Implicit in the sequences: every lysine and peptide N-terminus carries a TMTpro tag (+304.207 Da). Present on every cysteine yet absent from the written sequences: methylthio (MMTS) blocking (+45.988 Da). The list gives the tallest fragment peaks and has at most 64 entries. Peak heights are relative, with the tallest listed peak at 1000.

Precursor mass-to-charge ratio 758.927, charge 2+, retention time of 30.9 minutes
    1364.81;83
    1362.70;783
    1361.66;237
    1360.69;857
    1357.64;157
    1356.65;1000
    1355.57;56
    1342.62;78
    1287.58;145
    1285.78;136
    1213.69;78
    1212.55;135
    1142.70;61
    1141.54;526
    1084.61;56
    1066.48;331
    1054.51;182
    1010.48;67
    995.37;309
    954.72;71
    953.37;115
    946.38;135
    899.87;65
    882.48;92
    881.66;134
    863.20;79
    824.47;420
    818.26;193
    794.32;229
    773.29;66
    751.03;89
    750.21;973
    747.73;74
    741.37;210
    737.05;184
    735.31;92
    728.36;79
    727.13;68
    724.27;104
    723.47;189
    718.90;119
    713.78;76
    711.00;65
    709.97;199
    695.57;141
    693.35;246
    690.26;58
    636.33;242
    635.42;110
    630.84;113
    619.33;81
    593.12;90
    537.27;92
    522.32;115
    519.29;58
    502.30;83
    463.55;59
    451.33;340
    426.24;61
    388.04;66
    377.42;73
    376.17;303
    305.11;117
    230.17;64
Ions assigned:
- 376.17: b1
- 451.33: y1
- 522.32: y2
- 619.33: y3-NH3
- 636.33: y3
- 693.35: b4
- 723.47: y4
- 724.27: y4 iso1
- 750.21: parent-H2O++
- 794.32: b5
- 824.47: y5
- 953.37: y6
- 995.37: b7
- 1054.51: y7
- 1066.48: b8
- 1141.54: y8
- 1142.70: y8 iso1
Leading candidate: ASTETSNAK, almost certain, 99%
Chemical formula: C51[13C]14H111N13[15N]4O23; Bonds covered: 8 of 8; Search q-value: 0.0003; Taxon: Homo sapiens; Neutral mass: 1515.839 Da; Order not shown by the fragments: none

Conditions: Organism(s): Homo sapiens. Experimental condition: strain: neuroblastoma cell line expressing inducible ALK-BirA*; material: cells; extract: streptavidin pull-down of biotinylated proteins. Protease used: trypsin. MS instrument: Orbitrap Fusion Lumos | fragmentation: CID. Fragment m/z values are accurate only to about 0.5.